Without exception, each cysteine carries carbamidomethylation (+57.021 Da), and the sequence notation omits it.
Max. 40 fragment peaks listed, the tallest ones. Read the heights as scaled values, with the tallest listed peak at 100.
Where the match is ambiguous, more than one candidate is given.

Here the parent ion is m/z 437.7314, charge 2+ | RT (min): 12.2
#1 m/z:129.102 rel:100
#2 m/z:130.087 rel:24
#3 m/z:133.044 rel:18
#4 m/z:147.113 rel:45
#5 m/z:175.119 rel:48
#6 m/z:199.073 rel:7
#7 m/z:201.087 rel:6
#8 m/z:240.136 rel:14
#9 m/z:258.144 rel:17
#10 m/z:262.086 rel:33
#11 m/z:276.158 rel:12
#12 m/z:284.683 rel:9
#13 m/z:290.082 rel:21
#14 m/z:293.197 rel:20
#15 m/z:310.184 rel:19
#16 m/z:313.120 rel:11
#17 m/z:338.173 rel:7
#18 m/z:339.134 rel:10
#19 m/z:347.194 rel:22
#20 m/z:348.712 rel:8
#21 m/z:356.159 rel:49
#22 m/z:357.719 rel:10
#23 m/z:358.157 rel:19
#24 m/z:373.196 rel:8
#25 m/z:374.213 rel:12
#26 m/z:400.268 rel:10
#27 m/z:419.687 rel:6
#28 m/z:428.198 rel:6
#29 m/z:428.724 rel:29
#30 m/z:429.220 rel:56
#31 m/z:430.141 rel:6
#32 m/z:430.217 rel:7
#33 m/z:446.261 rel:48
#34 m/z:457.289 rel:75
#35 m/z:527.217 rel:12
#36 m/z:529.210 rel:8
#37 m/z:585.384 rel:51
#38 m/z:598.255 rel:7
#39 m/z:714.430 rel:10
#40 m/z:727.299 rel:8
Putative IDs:
- CEKGPKR [99%]
Modified residues: only the fixed ones
Chemical formula: C35H63N13O11S
Precursor error: -0.9 ppm
Stretches of unproven order: P5-K6
Peak annotations:
  457.289 y4
  429.220 p-NH3^2+
  585.384 y5
  175.119 y1
  262.086 a2
  428.724 p-H2O^2+
  290.082 b2
  293.197 y5^2+
  133.044 a1
  258.144 int. EK
  240.136 int. EK-H2O
  400.268 y3
  357.719 y6^2+
  714.430 y6
  284.683 y5-NH3^2+
  348.712 y6-H2O^2+

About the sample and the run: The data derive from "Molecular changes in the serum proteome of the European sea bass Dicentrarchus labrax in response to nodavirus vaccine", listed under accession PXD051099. The sample is from Dicentrarchus labrax. Conditions of this sample: material: blood serum. Enzymatic digestion was performed using trypsin. Acquisition instrument: Orbitrap Exploris 480.